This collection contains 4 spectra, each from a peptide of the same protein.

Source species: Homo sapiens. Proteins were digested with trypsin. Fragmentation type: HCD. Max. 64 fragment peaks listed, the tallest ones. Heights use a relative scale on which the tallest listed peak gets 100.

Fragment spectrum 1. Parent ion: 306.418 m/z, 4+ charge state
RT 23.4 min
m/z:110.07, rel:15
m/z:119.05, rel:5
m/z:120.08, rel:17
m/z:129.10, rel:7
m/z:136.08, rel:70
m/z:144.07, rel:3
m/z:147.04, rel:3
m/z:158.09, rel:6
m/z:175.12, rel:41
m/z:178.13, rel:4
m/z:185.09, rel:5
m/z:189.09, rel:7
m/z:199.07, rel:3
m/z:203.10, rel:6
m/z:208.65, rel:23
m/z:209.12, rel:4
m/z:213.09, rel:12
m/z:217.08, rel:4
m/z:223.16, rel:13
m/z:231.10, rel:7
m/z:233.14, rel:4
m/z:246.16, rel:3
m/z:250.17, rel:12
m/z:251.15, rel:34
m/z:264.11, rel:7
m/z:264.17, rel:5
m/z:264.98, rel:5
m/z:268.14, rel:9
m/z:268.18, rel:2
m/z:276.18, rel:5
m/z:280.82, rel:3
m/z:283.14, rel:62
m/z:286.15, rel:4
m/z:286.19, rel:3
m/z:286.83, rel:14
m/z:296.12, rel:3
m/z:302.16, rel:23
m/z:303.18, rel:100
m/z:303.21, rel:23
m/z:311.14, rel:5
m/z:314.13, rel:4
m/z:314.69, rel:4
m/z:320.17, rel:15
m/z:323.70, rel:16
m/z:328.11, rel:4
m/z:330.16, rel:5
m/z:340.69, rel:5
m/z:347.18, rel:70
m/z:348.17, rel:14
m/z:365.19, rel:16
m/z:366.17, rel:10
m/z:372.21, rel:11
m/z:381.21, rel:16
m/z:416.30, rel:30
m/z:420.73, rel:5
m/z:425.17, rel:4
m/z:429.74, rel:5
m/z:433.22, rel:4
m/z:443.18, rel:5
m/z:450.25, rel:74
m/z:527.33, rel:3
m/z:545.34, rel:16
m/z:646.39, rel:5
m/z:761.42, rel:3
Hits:
#1 HLNPDTELKR (prob. 99%)
Fragment matches:
H immonium: 110.07
y1-NH3+: 158.09
y1+: 175.12
PD-CO internal: 185.09
DT-CO internal: 189.09
DT-H2O internal: 199.07
TE-CO internal: 203.10
y3++: 208.65
PD internal: 213.09
DT internal: 217.08
a2+: 223.16
TE internal: 231.10
b2-H2O+: 233.14
b2+: 251.15
y4-H2O++: 264.17
y2-NH3+: 286.19
y7+++: 286.83
PDT-H2O internal: 296.12
prec-NH3++++: 302.16
y2+: 303.21
PDT internal: 314.13
y5-H2O++: 314.69
y5++: 323.70
b3-H2O+: 347.18
b3-NH3+: 348.17
b3+: 365.19
y6-H2O++: 372.21
y6++: 381.21
y3+: 416.30
y7-H2O++: 420.73
y7++: 429.74
PDTE internal: 443.18
y4-H2O+: 527.33
y4+: 545.34
y5+: 646.39
y6+: 761.42

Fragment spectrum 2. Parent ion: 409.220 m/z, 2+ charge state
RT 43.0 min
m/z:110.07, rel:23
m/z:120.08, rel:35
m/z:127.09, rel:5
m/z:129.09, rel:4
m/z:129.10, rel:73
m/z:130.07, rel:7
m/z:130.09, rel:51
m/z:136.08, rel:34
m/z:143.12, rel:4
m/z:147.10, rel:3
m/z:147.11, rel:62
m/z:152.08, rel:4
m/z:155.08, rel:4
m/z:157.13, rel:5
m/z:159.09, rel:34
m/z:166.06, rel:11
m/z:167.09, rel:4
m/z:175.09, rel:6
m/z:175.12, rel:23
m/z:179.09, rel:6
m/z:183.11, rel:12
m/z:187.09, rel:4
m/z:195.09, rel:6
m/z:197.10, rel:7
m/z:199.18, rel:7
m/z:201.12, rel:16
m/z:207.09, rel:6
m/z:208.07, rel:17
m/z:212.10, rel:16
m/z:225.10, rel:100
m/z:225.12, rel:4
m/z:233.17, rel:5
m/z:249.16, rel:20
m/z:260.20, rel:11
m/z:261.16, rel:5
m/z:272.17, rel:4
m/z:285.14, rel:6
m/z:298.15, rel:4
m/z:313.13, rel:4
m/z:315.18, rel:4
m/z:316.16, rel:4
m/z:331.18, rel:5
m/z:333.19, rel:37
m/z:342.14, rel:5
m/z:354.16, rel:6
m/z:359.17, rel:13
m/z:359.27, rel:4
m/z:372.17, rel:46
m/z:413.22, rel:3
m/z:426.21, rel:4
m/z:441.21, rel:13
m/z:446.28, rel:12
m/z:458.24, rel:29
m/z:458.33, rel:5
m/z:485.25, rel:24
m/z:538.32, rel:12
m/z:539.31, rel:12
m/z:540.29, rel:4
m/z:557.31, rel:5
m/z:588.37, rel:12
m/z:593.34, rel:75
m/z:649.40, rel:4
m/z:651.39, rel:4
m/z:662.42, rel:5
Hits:
#1 SHFLWK (prob. 95%)
Fragment matches:
H immonium: 110.07
F immonium: 120.08
y1-H2O+: 129.10
y1-NH3+: 130.09
y1+: 147.11
W immonium: 159.09
a2+: 197.10
b2-H2O+: 207.09
b2+: 225.10
FL-CO internal: 233.17
FL internal: 261.16
HF internal: 285.14
y2-H2O+: 315.18
y2-NH3+: 316.16
y2+: 333.19
b3-H2O+: 354.16
b3+: 372.17
y3+: 446.28
b4+: 485.25
y4+: 593.34

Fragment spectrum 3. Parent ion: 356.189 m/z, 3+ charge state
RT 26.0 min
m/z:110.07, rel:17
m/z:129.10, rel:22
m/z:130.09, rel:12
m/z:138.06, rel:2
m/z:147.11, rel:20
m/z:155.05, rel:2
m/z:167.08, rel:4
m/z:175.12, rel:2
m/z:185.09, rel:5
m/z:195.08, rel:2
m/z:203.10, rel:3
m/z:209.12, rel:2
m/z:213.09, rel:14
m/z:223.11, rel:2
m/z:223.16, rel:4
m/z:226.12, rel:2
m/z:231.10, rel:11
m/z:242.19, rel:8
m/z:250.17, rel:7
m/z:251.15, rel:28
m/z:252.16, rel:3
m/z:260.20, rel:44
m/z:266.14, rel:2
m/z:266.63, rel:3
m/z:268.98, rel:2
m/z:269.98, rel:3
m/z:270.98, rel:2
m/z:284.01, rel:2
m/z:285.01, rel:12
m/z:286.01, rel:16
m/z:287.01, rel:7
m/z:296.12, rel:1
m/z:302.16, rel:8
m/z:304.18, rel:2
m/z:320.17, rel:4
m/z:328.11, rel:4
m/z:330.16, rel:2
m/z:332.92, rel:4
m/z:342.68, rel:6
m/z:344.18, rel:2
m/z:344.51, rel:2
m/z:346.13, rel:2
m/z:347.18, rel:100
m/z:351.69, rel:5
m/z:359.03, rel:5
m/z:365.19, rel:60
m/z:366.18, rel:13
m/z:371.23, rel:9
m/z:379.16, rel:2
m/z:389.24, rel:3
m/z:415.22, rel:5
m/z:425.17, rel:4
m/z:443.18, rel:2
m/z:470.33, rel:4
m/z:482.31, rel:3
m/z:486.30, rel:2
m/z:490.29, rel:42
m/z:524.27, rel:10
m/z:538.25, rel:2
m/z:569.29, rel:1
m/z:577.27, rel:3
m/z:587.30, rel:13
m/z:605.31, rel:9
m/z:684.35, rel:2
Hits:
#1 HLNPDTELK (prob. 99%)
Fragment matches:
H immonium: 110.07
y1-H2O+: 129.10
y1-NH3+: 130.09
y1+: 147.11
PD-CO internal: 185.09
TE-CO internal: 203.10
PD internal: 213.09
a2+: 223.16
TE internal: 231.10
y2-H2O+: 242.19
b2+: 251.15
y2+: 260.20
DTE-H2O internal: 328.11
y6-H2O++: 342.68
TEL internal: 344.18
DTE internal: 346.13
b3-H2O+: 347.18
y6++: 351.69
b3+: 365.19
y3-H2O+: 371.23
y3+: 389.24
PDTE internal: 443.18
y4+: 490.29
b5+: 577.27
y5-H2O+: 587.30
y5+: 605.31
y6-H2O+: 684.35

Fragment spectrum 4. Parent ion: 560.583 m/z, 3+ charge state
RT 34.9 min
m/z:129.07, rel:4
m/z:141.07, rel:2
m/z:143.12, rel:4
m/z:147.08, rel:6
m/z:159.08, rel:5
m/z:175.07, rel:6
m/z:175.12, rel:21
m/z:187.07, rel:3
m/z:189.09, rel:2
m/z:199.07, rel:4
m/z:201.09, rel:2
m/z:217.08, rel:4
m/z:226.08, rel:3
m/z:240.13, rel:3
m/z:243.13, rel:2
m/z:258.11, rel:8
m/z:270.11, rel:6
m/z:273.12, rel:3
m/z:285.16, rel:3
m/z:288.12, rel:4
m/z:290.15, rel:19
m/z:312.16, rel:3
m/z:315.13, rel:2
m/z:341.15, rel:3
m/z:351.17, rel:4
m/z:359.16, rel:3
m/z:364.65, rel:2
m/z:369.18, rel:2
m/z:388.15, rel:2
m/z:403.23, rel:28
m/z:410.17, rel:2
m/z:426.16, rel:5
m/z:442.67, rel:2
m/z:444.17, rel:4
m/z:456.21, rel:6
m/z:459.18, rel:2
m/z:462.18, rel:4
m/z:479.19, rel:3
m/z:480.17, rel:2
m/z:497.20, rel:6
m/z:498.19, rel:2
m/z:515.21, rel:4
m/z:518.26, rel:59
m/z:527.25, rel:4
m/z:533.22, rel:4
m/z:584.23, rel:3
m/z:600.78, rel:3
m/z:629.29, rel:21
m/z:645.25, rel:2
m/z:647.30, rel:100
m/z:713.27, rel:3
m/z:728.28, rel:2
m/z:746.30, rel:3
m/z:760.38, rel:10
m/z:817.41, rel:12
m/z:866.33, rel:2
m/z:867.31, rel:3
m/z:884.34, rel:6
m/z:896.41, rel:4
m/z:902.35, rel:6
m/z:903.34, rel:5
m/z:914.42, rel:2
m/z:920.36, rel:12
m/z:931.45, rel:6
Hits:
#1 SSTGEASENGLEDIDR (prob. 99%)
Fragment matches:
TG-H2O internal: 141.07
a2+: 147.08
TG internal: 159.08
b2+: 175.07
y1+: 175.12
GE internal: 187.07
ST internal: 189.09
SE-H2O internal: 199.07
EA internal: 201.09
SE internal: 217.08
LE internal: 243.13
b3-H2O+: 258.11
TGE-H2O internal: 270.11
y2-NH3+: 273.12
NGL internal: 285.16
TGE internal: 288.12
y2+: 290.15
b4-H2O+: 315.13
TGEA internal: 359.16
SENG internal: 388.15
y3+: 403.23
b5-H2O+: 444.17
b5+: 462.18
b6-H2O+: 515.21
y4+: 518.26
b6+: 533.22
y11-H2O++: 600.78
y5-H2O+: 629.29
y5+: 647.30
y6+: 760.38
y7+: 817.41
b10-H2O+: 902.35
y8-NH3+: 914.42
b10+: 920.36
y8+: 931.45

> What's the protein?
Ribosome quality control complex subunit TCF25 (TCF25, Q9BQ70).

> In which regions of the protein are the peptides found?
SSTGEASENGLEDIDR (137-152), HLNPDTELK (184-192), HLNPDTELKR (184-193), SHFLWK (506-511).

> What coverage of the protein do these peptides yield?
5% coverage, from 32 of 676 residues.